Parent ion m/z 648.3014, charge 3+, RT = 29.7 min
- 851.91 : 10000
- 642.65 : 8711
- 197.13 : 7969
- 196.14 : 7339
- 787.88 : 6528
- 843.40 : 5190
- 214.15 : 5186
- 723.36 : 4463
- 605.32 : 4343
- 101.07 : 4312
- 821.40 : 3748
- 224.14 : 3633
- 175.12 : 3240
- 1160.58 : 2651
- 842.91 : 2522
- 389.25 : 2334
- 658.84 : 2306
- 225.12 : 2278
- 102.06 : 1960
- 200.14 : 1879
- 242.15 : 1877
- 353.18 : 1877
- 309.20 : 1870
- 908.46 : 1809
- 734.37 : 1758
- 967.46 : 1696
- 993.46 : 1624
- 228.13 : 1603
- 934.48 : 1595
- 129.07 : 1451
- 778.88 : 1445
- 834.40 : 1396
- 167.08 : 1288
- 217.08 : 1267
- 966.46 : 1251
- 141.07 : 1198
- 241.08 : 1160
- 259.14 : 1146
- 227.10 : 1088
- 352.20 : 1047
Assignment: EMIQHC[+57.0215]VNANIDEAYK[+8.0142], 35%
Matched peaks:
ion	m/z
y7-NH3	843.40
a1	102.06
Q immonium	101.07

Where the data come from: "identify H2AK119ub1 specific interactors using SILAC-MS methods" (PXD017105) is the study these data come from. Material from Homo sapiens was analysed. Proteolysis was carried out with trypsin. Setup: Q Exactive, HCD.